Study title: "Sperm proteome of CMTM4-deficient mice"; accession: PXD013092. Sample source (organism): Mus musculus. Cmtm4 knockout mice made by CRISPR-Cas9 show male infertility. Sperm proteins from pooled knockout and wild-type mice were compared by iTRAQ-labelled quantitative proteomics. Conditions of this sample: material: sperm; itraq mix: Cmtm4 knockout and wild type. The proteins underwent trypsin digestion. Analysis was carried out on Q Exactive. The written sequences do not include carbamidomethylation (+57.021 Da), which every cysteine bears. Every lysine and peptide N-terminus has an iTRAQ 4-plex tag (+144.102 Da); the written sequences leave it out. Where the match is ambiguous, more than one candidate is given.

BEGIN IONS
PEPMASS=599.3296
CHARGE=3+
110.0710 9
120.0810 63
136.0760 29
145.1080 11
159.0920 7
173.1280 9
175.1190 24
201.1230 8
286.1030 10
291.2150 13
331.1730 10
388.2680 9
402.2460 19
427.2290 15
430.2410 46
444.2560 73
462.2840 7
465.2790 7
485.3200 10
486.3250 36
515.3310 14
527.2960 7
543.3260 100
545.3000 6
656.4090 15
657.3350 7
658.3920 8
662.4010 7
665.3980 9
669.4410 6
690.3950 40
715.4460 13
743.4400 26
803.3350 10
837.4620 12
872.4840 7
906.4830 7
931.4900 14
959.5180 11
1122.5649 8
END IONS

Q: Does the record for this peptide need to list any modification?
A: No modification to report.

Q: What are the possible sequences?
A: DAVLFFSESLVPTAR
How sure: confident, 99%

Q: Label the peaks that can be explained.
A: {"immonium F": 120.0810, "intact tag": 145.1080, "SL-CO internal": 173.1280, "y1": 175.1190, "SL internal": 201.1230, "b2": 331.1730, "a3": 402.2460, "y4-NH3": 427.2290, "b3": 430.2410, "y4": 444.2560, "a4": 515.3310, "b4": 543.3260, "y6": 656.4090, "a5": 662.4010, "b5": 690.3950, "y7": 743.4400, "b6": 837.4620, "y8": 872.4840, "b7-H2O": 906.4830, "y9": 959.5180, "b9-H2O": 1122.5649}

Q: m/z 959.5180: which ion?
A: m/z 959.5180 is y9: the last 9 residues (SESLVPTAR), charge 1+.

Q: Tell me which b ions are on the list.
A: b2, b3, b4, b5 and b6.

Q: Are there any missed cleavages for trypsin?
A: Zero missed sites.